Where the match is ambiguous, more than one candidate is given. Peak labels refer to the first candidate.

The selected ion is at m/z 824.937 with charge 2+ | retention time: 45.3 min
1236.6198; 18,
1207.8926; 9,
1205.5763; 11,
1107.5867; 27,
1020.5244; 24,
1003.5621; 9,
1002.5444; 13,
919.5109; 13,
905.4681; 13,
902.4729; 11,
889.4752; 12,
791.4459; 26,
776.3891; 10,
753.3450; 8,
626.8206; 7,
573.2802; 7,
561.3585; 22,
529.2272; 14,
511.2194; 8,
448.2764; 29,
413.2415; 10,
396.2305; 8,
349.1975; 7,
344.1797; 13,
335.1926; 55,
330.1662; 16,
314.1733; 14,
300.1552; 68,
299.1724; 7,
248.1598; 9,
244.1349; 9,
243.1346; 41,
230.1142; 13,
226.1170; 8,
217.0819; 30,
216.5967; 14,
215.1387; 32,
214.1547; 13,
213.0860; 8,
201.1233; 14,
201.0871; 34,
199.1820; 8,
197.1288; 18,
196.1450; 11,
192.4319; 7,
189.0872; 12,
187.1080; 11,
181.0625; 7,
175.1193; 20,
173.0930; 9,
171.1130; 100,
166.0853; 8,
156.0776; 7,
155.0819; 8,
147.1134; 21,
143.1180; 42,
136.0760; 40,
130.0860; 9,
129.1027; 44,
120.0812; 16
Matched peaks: 147.11 y1, 248.16 y2, 335.19 y3, 448.28 y4, 561.36 y5, 791.45 y7, 396.23 y7^2, 919.51 y8, 1107.59 y10, 1236.62 y11, 171.11 b2, 300.16 b3, 413.24 b4, 129.10 y1-18, 130.09 y1-17, 902.47 y8-17, 1002.54 y9-18, 143.12 a2, 173.09 AE-28 internal, 189.09 ST internal, 201.09 AE internal, 201.12 IS internal, 215.14 EL-28 internal, 217.08 ES internal, 230.11 TQ internal, 243.13 EL internal, 314.17 AEL internal, 330.17 LES internal, 344.18 TEL internal
Suggested sequence: VAELESTQTELISTK, probability 99%
Mods: none; Backbone bonds with an ion: 11 of 14; Observed mass: 1647.859 Da; Stretches of unproven order: V1-A2, S6-T7, T9-E10

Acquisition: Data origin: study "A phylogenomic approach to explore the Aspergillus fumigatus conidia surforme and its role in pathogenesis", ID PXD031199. Sample conditions: material: conidial surface peptides (trypsin shaving); medium: potato dextrose agar. The enzyme used for digestion was trypsin. The instrument in this experiment was Q Exactive HF.